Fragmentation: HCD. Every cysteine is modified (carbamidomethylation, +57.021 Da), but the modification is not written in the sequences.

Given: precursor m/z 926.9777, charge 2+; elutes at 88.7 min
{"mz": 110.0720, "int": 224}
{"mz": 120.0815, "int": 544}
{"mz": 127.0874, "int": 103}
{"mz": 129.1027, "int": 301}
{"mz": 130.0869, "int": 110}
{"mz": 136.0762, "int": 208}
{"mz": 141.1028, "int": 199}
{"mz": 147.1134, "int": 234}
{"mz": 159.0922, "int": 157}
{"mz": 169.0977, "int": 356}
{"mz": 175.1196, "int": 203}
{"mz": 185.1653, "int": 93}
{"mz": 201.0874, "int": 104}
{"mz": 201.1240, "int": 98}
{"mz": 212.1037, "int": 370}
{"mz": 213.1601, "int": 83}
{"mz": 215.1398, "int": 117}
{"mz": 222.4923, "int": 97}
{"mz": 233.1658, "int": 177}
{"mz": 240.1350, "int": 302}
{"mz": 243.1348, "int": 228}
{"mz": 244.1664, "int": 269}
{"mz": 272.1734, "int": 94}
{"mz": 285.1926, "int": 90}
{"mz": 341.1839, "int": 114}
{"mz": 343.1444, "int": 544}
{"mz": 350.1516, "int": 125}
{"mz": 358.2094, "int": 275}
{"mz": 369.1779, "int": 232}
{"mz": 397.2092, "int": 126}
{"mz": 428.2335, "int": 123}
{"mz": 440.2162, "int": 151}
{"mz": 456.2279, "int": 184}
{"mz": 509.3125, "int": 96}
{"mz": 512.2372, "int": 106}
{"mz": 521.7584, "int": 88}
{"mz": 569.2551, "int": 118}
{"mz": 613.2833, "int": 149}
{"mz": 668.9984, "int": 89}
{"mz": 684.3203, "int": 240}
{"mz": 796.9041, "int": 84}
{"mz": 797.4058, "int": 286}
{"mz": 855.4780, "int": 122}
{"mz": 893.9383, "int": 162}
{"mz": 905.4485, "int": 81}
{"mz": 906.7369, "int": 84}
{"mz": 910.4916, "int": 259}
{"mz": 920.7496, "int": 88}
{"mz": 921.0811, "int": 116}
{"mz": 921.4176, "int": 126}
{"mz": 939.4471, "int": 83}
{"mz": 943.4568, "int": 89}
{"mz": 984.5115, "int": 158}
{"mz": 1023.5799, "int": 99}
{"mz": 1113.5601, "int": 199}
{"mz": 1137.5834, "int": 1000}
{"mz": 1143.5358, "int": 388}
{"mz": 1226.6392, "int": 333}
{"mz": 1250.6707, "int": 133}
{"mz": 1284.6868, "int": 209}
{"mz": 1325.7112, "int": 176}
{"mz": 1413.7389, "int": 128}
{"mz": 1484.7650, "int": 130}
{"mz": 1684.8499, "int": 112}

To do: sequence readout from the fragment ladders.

A neutral mass of 1851.941 Da follows from the precursor at m/z 926.9777 with charge 2+.

y ladder, starting at 19.018 for water plus a proton, read from the C-terminus:
y1 147.1134: +128.0956 = K
y3 397.2092: +250.0958 = a gap consistent with S + Y
y4 512.2372: +115.0280 = D
y5 613.2833: +101.0461 = T
y6 684.3203: +71.0370 = A
y7 797.4058: +113.0855 = L/I
y8 910.4916: +113.0858 = L/I
y9 1023.5799: +113.0883 = L/I
y11 1284.6868: +261.1069 = a gap consistent with F + N
y12 1413.7389: +129.0521 = E
y13 1484.7650: +71.0261 = A
y15 1684.8499: +200.0849 = a gap consistent with A + E
Intact peptide (MH+) less the final y ion: 168.10 = a gap consistent with A + P

b ladder, starting at 1.007 for a proton, read from the N-terminus:
b2 169.0977: +168.0904 = a gap consistent with A + P
b3 240.1350: +71.0373 = A
b4 369.1779: +129.0429 = E
b5 440.2162: +71.0383 = A
b6 569.2551: +129.0389 = E
b 943.4568: +374.2017 = a gap, not read here

Combined: [168.0904 Da]AEAE[261.1069 Da]LLLATD[250.0958 Da]K. These steps give only the mass of each gap. Read L as L or I.

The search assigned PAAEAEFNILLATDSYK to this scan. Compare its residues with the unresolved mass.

168.0904 = PA (calculated 168.090)
261.1069 = FN (calculated 261.111)
250.0958 = SY (calculated 250.095)
Peptide mass: 1851.925 Da (calculated).

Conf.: good
Annotation:
ion	m/z
F immonium	120.0815
y1-H2O	129.1027
y1-NH3	130.0869
Y immonium	136.0762
a2	141.1028
y1	147.1134
b2	169.0977
b3	240.1350
a4	341.1839
b4	369.1779
y3	397.2092
b5	440.2162
y4	512.2372
b6	569.2551
y5	613.2833
y6	684.3203
y7	797.4058
y8	910.4916
b9	943.4568
y9	1023.5799
y11	1284.6868
y12	1413.7389
y13	1484.7650
y15	1684.8499